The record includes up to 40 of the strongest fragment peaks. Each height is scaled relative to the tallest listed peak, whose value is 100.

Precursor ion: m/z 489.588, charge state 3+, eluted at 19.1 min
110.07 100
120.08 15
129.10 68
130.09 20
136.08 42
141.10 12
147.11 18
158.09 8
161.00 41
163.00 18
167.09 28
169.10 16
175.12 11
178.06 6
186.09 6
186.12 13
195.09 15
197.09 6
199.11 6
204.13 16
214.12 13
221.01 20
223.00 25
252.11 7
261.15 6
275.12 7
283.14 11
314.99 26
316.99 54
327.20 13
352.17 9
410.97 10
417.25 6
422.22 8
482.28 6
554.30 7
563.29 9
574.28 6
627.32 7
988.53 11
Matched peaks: 110.07 [immonium H]; 129.10 [y1-H2O]; 130.09 [y1-NH3]; 136.08 [immonium Y]; 147.11 [y1]; 186.12 [a2]; 197.09 [b2-NH3]; 214.12 [b2]; 252.11 [internal GHG]; 554.30 [y4]; 563.29 [y9++]; 627.32 [y11++]; 988.53 [y8]
Proposed peptide: VNAGHGLTYH(cam)NVK
P(correct): 25%
Close rivals: other (prob. 75%)
Measured neutral mass: 1465.742 Da

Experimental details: The sample was taken from Escherichia coli. Proteins were proteolysed with trypsin. The fragmentation method was HCD, and the measurements were made on Q Exactive.